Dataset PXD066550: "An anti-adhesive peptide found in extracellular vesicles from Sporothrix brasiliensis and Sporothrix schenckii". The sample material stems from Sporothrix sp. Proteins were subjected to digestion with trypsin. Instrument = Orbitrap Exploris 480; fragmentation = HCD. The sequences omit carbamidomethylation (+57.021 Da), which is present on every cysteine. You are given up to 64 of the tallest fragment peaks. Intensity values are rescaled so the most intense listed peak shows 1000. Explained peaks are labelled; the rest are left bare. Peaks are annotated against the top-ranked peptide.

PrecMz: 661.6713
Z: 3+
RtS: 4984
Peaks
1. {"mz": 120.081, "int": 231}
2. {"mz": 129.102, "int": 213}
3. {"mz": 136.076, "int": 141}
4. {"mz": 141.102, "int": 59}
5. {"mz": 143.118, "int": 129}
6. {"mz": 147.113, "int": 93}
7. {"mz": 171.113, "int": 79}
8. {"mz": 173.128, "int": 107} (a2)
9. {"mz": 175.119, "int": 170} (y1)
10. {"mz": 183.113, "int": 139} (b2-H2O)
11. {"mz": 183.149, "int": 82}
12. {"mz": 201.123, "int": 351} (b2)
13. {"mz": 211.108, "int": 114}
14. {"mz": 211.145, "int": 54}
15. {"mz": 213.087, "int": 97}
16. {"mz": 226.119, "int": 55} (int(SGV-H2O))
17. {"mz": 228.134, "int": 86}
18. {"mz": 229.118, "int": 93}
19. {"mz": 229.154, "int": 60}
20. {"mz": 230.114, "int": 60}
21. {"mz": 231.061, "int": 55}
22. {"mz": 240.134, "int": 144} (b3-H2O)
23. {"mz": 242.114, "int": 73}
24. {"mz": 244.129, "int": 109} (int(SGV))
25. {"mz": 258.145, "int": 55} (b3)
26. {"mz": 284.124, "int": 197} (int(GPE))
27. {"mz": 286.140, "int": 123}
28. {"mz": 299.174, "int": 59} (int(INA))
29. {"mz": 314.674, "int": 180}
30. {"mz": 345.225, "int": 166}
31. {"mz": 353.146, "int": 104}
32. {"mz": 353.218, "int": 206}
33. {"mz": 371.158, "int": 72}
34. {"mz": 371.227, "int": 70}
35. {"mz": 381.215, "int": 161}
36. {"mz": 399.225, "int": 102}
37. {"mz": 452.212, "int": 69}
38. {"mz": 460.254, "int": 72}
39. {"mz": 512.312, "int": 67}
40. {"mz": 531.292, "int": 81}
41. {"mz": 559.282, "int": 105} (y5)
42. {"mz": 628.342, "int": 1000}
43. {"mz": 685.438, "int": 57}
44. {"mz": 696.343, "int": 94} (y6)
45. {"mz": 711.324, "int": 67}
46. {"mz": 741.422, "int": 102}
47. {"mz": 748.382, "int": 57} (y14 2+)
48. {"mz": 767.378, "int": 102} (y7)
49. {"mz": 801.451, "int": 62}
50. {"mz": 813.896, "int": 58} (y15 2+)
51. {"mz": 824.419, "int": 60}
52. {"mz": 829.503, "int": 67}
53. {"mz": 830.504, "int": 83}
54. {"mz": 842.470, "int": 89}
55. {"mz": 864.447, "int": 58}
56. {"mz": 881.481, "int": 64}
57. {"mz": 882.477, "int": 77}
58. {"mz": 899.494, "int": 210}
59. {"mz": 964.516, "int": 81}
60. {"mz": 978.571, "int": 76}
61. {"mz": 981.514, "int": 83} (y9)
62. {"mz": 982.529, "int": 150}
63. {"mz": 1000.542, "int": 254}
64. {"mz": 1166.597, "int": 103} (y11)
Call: LSGVMDTINATLAHGPETR (confidence 0.99)
Modifications: none | Formula: C83H139N25O29S | Mass error: +1.5 ppm | Share of listed intensity explained: 26% | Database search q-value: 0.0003 | From protein: 3-phytase (SEUCBS140593_005890, A0ABP0C098) | Protein positions: 267-285 | Residues whose order the peaks leave open: L1-S2, D6-I8, N9-A10, T11-L12, G15-T18